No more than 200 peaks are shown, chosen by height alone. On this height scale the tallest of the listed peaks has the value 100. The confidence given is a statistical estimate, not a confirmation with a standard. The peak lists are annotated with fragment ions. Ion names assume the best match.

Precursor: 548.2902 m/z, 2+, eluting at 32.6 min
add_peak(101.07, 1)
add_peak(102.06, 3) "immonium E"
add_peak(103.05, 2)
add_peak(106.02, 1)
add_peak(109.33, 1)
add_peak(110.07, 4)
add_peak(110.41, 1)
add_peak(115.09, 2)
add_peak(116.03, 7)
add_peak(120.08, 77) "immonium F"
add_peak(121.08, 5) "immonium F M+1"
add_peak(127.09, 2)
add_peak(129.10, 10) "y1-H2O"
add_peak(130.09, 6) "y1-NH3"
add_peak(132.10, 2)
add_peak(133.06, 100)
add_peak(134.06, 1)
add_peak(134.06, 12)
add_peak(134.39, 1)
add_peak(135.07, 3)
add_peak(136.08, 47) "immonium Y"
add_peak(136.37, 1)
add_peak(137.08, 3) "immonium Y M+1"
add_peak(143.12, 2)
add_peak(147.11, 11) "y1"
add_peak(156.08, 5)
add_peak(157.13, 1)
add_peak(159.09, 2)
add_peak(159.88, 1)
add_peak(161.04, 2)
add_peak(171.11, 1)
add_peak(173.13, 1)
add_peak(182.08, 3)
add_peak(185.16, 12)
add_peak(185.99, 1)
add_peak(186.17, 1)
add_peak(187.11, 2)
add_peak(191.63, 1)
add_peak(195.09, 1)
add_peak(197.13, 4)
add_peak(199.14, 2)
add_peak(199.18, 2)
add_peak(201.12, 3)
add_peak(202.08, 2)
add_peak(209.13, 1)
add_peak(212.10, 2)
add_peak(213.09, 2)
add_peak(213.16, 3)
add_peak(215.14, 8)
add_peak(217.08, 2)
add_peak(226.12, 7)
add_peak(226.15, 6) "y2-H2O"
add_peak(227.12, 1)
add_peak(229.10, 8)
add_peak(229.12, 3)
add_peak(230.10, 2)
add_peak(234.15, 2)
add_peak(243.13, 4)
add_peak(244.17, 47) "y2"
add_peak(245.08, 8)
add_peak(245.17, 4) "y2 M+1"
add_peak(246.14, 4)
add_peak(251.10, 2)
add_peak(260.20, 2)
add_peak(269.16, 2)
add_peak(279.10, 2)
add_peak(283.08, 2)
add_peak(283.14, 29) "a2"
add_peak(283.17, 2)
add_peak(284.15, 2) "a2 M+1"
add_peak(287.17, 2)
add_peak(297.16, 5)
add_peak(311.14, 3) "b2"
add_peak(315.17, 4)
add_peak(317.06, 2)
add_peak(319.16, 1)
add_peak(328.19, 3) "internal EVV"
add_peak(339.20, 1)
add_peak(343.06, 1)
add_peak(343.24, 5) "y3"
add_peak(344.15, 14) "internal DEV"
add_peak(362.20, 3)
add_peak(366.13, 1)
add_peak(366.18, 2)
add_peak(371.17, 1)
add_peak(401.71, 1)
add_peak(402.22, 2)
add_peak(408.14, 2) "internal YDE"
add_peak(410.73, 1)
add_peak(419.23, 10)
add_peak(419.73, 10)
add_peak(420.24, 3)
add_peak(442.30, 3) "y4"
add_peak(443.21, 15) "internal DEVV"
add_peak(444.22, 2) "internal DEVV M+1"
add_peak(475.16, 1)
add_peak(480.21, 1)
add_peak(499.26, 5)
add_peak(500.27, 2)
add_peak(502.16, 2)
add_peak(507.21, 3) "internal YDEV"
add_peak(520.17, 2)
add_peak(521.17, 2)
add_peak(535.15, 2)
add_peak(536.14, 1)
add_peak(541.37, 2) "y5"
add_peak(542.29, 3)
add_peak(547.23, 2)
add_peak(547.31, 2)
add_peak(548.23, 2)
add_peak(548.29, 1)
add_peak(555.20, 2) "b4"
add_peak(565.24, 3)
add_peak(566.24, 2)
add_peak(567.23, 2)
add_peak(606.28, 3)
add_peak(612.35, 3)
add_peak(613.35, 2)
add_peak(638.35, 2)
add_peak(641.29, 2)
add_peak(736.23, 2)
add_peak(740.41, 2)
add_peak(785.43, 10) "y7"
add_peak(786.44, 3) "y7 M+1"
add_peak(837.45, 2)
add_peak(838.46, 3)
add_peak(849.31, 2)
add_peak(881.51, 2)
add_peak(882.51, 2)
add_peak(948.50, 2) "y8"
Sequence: FYDEVVVPK
Est. probability: 99%
Modifications: none
Monoisotopic mass: 1094.5648 Da
Precursor mass error: +0.9 ppm
Bond coverage: 7 of 8
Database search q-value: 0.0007
Measured neutral mass: 1094.566 Da
Residues the ladder does not order: D3-E4

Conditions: For digestion, trypsin was used. Instrument: Q Exactive HF; fragmentation: HCD.